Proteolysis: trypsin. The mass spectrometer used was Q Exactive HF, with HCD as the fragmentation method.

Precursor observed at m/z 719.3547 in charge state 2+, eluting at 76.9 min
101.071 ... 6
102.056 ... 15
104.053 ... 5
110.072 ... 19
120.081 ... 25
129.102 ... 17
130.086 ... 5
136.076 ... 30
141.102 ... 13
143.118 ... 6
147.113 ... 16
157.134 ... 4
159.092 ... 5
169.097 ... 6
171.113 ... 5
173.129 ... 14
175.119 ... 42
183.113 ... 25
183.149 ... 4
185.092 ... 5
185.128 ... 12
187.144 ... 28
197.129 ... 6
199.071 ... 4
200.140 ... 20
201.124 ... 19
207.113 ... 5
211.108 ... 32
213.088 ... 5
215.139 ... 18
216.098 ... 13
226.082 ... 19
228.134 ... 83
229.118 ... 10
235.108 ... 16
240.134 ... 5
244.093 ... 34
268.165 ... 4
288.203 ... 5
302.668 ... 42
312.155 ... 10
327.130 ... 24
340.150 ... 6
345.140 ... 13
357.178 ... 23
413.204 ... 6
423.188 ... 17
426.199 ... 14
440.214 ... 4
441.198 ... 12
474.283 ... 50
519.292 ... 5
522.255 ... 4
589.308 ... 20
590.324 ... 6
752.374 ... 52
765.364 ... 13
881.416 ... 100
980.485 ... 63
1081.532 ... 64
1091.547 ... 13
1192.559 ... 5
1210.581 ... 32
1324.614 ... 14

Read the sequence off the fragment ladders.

In neutral form, the 2+ precursor at m/z 719.3547 has a mass of 1436.695 Da.

y ladder as read from the C-terminus, with water plus a proton (19.018) as the base:
y1 175.119: +156.101 = R
y2 288.203: +113.084 = L/I
y3 474.283: +186.080 = W
y4 589.308: +115.025 = D
y5 752.374: +163.066 = Y
y6 881.416: +129.042 = E
y7 980.485: +99.069 = V
y8 1081.532: +101.047 = T
y9 1210.581: +129.049 = E
y10 1324.614: +114.033 = N
Spacing between the final y ion and MH+: 113.09 = L/I

The b-ion series, read from the N-terminus, with a start of 1.007 (one proton):
b2 228.134: +227.127 = possibly A + R, or L/I + N, or Q + V (order not shown)
b3 357.178: +129.044 = E

Result: INETVEYDWLR, 1436.694 Da (calculated). The mass differences alone cannot distinguish L from I.

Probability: 99%
Matched peaks:
102.056,imm. E
136.076,imm. Y
159.092,imm. W
173.129,internal TV-CO
175.119,y1
183.113,internal TV-H2O
200.140,a2
201.124,internal TV
211.108,b2-NH3
216.098,internal NE-CO
226.082,internal NE-H2O
228.134,b2
229.118,internal VE
244.093,internal NE
288.203,y2
327.130,internal NET-H2O
340.150,b3-NH3
345.140,internal NET
357.178,b3
440.214,b4-H2O
441.198,b4-NH3
474.283,y3
589.308,y4
752.374,y5
881.416,y6
980.485,y7
1081.532,y8
1192.559,y9-H2O
1210.581,y9
1324.614,y10